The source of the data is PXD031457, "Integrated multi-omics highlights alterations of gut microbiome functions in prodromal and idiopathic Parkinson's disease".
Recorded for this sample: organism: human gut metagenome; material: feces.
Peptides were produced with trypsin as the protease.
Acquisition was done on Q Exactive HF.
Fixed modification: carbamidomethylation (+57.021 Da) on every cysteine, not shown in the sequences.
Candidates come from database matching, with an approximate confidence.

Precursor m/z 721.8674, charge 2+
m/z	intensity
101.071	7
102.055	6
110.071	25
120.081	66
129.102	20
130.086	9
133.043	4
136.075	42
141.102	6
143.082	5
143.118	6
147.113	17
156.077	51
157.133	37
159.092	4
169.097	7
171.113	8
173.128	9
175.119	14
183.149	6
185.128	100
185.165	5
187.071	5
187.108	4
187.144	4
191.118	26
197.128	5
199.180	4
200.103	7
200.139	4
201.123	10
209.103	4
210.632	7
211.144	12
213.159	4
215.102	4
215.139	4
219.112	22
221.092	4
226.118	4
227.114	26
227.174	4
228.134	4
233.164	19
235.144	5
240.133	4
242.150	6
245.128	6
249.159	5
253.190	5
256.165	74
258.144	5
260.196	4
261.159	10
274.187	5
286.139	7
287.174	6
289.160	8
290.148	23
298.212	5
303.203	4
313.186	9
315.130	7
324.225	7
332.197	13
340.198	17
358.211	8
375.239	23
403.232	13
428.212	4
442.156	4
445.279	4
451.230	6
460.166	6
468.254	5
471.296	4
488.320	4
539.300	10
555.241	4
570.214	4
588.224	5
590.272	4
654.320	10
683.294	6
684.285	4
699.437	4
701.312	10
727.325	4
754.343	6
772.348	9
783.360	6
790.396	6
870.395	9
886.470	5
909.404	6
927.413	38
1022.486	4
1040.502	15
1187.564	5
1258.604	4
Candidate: LAAFLGSEDAQLAH
Probability: 99%
Not ruled out: none
Chemical formula: C64H99N17O21; Theoretical neutral mass: 1441.7201 Da; Measured neutral mass: 1441.720 Da; Peptide ends: one end was not made by the enzyme
Labelled peaks: 101.07 imm Q; 102.06 imm E; 110.07 imm H; 120.08 imm F; 143.08 internal-AA; 143.12 internal-LG-CO; 156.08 y1; 157.13 a2; 171.11 internal-LG; 185.13 b2; 187.07 internal-DA; 191.12 internal-AF-CO; 200.10 internal-AQ; 209.10 y2-H2O; 219.11 internal-AF; 227.11 y2; 233.16 internal-FL-CO; 240.13 internal-LGS-H2O; 242.15 internal-QL; 256.17 b3; 258.14 internal-LGS; 261.16 internal-FL; 290.15 internal-AAF; 313.19 internal-AQL; 315.13 internal-DAQ; 332.20 internal-AFL; 340.20 y3; 375.24 a4; 403.23 b4; 428.21 internal-DAQL; 451.23 y4-NH3; 468.25 y4; 654.32 y6; 783.36 y7; 870.40 y8; 909.40 y9-H2O; 927.41 y9; 1022.49 y10-H2O; 1040.50 y10; 1187.56 y11; 1258.60 y12